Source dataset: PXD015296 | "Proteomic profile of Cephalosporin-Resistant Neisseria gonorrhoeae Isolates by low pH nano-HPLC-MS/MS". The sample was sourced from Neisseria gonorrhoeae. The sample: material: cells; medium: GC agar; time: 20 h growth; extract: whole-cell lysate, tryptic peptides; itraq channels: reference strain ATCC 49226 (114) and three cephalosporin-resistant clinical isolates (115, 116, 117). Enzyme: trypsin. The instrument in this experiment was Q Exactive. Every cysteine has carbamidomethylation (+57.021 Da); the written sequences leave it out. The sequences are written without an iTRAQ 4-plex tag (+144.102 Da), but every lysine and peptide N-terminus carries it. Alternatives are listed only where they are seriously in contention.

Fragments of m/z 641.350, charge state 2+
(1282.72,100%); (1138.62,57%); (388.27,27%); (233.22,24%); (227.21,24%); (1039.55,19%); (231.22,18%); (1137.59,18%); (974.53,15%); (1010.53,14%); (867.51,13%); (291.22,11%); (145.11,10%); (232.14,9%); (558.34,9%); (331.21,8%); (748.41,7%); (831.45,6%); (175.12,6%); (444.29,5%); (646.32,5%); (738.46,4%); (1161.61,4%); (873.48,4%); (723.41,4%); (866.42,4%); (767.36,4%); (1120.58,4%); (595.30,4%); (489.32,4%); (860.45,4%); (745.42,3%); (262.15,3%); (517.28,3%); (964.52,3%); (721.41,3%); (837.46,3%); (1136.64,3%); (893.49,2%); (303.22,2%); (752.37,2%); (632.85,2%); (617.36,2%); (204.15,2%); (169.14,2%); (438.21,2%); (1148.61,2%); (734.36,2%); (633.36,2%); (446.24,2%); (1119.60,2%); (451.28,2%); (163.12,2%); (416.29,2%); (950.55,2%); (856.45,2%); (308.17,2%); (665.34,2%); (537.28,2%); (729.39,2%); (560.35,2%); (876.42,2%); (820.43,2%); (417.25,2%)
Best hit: YTQQSLLER
Est. probability: 90%
Elemental formula: C53[13C]3H92N15[15N]O18
Calculated mass: 1280.6847 Da
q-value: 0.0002
Matched peaks: y1+ (175.12) | y3+ (417.25) | y5+ (617.36) | y6+ (745.42) | y7+ (873.48) | y8+ (974.53) | b1+ (308.17) | b3+ (537.28) | b4+ (665.34) | b5+ (752.37) | y7-NH3+ (856.45) | b5-H2O+ (734.36) | whole tag (145.11)
Probably mixed in: SVLNYATPK, charge 2, m/z 640.88; its peaks: y1+ (291.22) | b2+ (331.21) | y2+ (388.27) | b3+ (444.29) | y3+ (489.32) | b4+ (558.34) | y4+ (560.35) | y6+ (837.46) | b7+ (893.49) | y7+ (950.55)